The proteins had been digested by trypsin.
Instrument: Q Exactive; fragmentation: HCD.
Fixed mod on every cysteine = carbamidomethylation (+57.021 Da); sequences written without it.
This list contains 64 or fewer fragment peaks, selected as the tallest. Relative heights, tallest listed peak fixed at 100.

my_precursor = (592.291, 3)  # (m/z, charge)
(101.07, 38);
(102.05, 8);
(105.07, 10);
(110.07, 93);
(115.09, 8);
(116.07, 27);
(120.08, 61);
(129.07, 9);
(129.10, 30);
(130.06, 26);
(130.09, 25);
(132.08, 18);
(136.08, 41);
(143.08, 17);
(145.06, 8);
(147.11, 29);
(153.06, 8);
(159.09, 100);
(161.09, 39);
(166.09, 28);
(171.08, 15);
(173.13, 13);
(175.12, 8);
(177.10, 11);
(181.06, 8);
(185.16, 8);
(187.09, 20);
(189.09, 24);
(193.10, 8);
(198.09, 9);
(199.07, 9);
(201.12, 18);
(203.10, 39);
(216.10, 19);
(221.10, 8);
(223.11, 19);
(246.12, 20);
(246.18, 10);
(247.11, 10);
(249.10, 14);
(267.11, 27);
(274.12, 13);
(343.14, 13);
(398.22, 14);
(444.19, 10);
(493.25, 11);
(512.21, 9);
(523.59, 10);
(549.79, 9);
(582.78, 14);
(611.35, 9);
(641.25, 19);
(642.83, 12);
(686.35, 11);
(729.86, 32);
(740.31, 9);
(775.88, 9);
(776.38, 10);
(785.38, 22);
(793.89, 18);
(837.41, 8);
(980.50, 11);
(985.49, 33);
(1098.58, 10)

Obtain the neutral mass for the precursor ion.
1773.851 Da, where the mass equals 3 times (m/z − 1.00728).

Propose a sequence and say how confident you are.
TSQSSWLGSTEHEVVK
P(correct): 0.99

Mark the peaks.
159.09: W immonium
110.07: H immonium
161.09: a2
101.07: Q immonium
985.49: y9
729.86: y13++
129.10: y1-H2O
147.11: y1
267.11: EH internal
130.09: y1-NH3
189.09: b2
785.38: y14-NH3++
246.12: SW-CO internal
216.10: SQ internal
793.89: y14++
171.08: b2-H2O
249.10: EH-H2O internal
173.13: y3++
274.12: SW internal
642.83: y11++
686.35: y12++
493.25: y9++
1098.58: y10
246.18: y2
549.79: y10++
198.09: SQ-H2O internal
611.35: y5
145.06: GS internal
837.41: y15++
102.05: E immonium

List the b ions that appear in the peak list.
b2.

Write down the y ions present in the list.
y1, y2, y3, y5, y9, y10, y11, y12, y13, y14 and y15.